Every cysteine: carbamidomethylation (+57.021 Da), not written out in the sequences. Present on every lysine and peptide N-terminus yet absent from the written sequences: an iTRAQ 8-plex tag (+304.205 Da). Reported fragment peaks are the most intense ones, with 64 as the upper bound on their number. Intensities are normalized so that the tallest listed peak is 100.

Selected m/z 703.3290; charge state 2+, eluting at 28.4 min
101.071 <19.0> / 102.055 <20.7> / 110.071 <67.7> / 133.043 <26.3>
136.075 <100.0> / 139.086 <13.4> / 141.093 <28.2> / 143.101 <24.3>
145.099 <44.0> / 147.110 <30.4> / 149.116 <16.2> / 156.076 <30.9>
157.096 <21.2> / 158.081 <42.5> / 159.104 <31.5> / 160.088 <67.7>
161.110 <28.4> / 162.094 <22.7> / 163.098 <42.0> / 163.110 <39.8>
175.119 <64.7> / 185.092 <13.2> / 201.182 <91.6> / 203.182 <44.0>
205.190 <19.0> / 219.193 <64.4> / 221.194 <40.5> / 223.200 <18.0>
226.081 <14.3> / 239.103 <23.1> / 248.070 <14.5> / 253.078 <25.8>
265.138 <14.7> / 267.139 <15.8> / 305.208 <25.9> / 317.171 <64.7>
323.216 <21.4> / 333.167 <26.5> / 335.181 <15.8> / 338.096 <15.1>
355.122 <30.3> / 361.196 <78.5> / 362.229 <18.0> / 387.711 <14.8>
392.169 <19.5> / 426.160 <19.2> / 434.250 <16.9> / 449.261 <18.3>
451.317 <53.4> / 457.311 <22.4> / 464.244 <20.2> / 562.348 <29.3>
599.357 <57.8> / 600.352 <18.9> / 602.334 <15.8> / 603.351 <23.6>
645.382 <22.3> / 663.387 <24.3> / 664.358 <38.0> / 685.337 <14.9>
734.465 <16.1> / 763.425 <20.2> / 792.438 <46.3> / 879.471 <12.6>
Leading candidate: GSLTESCQYG (80%)
Measured neutral mass: 1404.643 Da
Ion assignments:
- 136.075: Imm-Y
- 792.438: b5
- 562.348: b3
- 133.043: Imm-C(cam)
- 663.387: b4
- 239.103: y2
- 645.382: b4-H2O
- 102.055: Imm-E
- 101.071: Imm-Q
- 449.261: b2
- 362.229: b1
- 879.471: b6

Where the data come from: Taxonomy: Penaeus vannamei. Sample conditions: material: hepatopancreas; treatment: white spot syndrome virus infection; time: 12 h post infection. Proteolysis was carried out with trypsin. For these measurements the instrument was Q Exactive HF.